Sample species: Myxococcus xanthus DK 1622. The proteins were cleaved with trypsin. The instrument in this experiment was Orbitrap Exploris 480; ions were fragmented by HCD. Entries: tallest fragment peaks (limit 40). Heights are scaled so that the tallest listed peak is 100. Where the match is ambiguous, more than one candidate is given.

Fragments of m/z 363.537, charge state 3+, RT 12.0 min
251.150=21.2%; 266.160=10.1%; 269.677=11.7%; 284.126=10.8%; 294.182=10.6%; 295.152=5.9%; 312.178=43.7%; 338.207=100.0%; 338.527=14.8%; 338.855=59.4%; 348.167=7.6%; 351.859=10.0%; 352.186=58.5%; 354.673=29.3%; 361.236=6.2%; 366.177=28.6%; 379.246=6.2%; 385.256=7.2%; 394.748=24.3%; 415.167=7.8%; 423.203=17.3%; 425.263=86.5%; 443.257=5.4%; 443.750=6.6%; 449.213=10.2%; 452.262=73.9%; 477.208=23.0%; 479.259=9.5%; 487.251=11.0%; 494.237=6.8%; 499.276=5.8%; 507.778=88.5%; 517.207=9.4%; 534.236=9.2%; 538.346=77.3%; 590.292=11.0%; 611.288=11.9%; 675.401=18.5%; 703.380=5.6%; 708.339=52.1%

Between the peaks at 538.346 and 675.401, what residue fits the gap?
The gap is 137.055, which matches histidine (H), residue mass 137.059.

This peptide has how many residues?
9 residues.

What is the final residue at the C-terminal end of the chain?
Residue: arginine (R).

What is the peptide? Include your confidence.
{"GQDLHIIHR": 0.99}

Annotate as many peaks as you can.
251.150 LH internal, 269.677 y_4^2+, 295.152 y_2-NH3, 312.178 y_2, 338.207 y_5^2+, 366.177 DLH internal, 394.748 y_6^2+, 425.263 y_3, 443.257 y_7-H2O^2+, 443.750 y_7-NH3^2+, 452.262 y_7^2+, 479.259 DLHI internal, 494.237 QDLH internal, 507.778 y_8-NH3^2+, 534.236 b_5-NH3, 538.346 y_4, 675.401 y_5